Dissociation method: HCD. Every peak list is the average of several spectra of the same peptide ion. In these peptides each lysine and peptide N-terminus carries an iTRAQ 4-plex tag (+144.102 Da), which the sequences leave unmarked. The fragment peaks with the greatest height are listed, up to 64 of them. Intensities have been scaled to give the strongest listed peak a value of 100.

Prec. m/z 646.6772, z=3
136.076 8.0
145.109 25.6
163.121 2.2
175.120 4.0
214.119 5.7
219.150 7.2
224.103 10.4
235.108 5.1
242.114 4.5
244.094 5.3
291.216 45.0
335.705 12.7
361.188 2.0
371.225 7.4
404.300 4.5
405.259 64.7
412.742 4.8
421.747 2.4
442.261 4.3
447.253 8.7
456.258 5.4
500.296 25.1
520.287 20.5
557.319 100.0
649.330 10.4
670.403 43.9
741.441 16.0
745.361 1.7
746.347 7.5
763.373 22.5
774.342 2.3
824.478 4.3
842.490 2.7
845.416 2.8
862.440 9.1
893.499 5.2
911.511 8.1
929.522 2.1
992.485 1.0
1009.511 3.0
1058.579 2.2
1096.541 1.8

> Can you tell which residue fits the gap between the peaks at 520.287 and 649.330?
The step is 129.043; glutamate (E) has residue mass 129.043 and matches it.

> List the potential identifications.
AGNIGIATSFVNEDNK
Conf.: near certain

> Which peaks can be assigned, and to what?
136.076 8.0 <n/a>
145.109 25.6 <whole tag>
163.121 2.2 <n/a>
175.120 4.0 <n/a>
214.119 5.7 <internal VN>
219.150 7.2 <n/a>
224.103 10.4 <n/a>
235.108 5.1 <internal SF>
242.114 4.5 <n/a>
244.094 5.3 <internal NE>
291.216 45.0 <y1>
335.705 12.7 <n/a>
361.188 2.0 <internal FVN>
371.225 7.4 <n/a>
404.300 4.5 <n/a>
405.259 64.7 <y2>
412.742 4.8 <n/a>
421.747 2.4 <n/a>
442.261 4.3 <n/a>
447.253 8.7 <n/a>
456.258 5.4 <n/a>
500.296 25.1 <b4>
520.287 20.5 <y3>
557.319 100.0 <b5>
649.330 10.4 <y4>
670.403 43.9 <b6>
741.441 16.0 <b7>
745.361 1.7 <y5-H2O>
746.347 7.5 <y5-NH3>
763.373 22.5 <y5>
774.342 2.3 <n/a>
824.478 4.3 <b8-H2O>
842.490 2.7 <b8>
845.416 2.8 <y6-NH3>
862.440 9.1 <y6>
893.499 5.2 <n/a>
911.511 8.1 <b9-H2O>
929.522 2.1 <b9>
992.485 1.0 <y7-NH3>
1009.511 3.0 <y7>
1058.579 2.2 <b10-H2O>
1096.541 1.8 <y8>

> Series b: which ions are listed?
b4, b5, b6, b7, b8 and b9.

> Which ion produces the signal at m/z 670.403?
m/z 670.403 represents b6, namely the first 6 residues (AGNIGI), charge 1+.

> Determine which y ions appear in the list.
y1, y2, y3, y4, y5, y6, y7 and y8.